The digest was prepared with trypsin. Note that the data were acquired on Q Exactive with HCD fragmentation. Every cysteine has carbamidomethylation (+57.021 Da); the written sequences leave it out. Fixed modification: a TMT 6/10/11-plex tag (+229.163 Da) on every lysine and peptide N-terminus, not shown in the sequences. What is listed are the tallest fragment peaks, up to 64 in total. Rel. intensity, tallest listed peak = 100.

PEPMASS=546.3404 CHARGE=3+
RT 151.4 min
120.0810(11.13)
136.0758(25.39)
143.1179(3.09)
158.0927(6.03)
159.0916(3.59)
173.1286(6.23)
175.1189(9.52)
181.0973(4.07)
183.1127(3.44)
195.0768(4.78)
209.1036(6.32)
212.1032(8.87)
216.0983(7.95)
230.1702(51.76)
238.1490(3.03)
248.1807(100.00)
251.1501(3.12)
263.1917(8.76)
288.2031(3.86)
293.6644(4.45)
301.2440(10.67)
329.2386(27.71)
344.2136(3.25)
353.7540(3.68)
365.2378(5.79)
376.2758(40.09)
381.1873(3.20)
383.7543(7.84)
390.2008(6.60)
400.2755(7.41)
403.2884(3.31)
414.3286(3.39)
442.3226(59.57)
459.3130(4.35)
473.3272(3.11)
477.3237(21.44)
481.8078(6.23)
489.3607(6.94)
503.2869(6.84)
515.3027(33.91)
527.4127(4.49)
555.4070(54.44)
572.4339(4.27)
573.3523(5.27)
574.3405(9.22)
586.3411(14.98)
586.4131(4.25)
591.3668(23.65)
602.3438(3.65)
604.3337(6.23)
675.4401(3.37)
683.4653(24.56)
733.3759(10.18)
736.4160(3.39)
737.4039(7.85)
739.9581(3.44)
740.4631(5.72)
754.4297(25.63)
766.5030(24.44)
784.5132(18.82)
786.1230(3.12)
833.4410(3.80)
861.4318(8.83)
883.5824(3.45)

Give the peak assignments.
136.08 [immonium Y], 216.10 [int. NT], 230.17 [cleaved tag], 301.24 [a1], 329.24 [b1], 376.28 [y1], 414.33 [a2], 442.32 [b2], 459.31 [y2-H2O], 477.32 [y2], 527.41 [a3], 555.41 [b3], 573.35 [y3-H2O], 574.34 [y3-NH3], 591.37 [y3], 683.47 [b4], 736.42 [y4-H2O], 737.40 [y4-NH3], 754.43 [y4], 766.50 [b5-H2O], 784.51 [b5], 883.58 [b6]

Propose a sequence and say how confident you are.
VLIQTVYNTK
How sure: 0.99